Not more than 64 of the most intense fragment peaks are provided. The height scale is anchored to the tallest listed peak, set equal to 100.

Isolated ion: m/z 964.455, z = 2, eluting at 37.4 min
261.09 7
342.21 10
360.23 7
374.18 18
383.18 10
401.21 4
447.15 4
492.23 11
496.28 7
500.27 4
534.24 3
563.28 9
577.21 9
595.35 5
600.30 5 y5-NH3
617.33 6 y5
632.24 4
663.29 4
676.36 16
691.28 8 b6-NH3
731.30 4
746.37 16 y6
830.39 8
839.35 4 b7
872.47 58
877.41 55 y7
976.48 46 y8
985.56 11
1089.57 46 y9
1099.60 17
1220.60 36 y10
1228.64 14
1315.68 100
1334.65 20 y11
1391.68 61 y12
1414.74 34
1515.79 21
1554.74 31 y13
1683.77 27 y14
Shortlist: {"LMEYGNMLVMEQENVK": "99%"}
Elemental formula: C82H134N20O27S3 | Monoisotopic mass: 1926.8889 Da | Backbone bonds with an ion: 10 of 15 | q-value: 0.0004 | Residues whose order the peaks leave open: L1-M2, Q12-K16

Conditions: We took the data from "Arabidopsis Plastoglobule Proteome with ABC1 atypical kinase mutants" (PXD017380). Species: Arabidopsis thaliana. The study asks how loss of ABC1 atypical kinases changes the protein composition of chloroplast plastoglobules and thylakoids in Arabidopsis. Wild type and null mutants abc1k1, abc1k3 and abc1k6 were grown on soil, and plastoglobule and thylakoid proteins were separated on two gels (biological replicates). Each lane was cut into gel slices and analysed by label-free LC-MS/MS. Experimental condition: strain: Col-0; time: 2.5 weeks growth; medium: soil, 16 hour photoperiod. Digestion of the proteins employed trypsin. Instrument for these spectra: Q Exactive.